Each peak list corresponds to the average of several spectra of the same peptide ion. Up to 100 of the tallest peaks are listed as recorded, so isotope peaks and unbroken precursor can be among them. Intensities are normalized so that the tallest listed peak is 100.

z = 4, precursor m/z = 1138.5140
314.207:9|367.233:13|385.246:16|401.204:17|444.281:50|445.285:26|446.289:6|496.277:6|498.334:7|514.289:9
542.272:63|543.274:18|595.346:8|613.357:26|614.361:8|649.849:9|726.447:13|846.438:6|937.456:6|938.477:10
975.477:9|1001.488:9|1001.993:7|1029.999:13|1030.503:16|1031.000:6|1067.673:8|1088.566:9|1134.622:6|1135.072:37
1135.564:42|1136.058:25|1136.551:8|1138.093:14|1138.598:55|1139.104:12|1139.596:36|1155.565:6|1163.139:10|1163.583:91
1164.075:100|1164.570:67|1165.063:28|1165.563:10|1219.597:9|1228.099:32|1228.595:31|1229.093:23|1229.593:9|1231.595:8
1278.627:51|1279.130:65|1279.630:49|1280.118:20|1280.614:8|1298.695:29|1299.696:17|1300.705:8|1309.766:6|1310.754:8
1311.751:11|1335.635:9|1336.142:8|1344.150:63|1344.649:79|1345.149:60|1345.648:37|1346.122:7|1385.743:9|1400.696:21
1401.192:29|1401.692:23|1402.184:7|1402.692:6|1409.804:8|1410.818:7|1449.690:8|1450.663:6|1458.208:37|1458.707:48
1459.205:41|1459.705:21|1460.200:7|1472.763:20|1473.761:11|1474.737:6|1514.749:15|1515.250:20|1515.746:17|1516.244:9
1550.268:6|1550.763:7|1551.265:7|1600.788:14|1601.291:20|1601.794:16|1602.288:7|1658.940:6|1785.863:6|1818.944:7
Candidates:
  TVMSEMGYAM[Oxidation]MGSGVASGEDRAEEAAEMAISSPLLEDIDLSGAR (confidence 15%)
  TVMSEM[Oxidation]GYAMMGSGVASGEDRAEEAAEMAISSPLLEDIDLSGAR (confidence 15%)
  TVMSEMGYAMM[Oxidation]GSGVASGEDRAEEAAEMAISSPLLEDIDLSGAR (confidence 15%)
  TVMSEMGYAMMGSGVASGEDRAEEAAEM[Oxidation]AISSPLLEDIDLSGAR (confidence 10%)
  something else (confidence 45%)
Same sequence; the site is what is uncertain.
Peaks accounted for, assuming the first: 846.438 = y8, 975.477 = y9, 1088.566 = y10, 1298.695 = y12, 649.849 = y12^2, 1385.743 = y13, 1472.763 = y14, 1029.999 = y20^2, 1458.208 = y28-17^2, 1030.503 = y20^2 iso1, 1031.000 = y20^2 iso2, 1299.696 = y12 iso1, 1300.705 = y12 iso2, 1458.707 = y28-17^2 iso1, 1459.205 = y28-17^2 iso2, 1459.705 = y28-17^2 iso3, 1473.761 = y14 iso1

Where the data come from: The analysed material came from Escherichia coli. Dissociation method: HCD.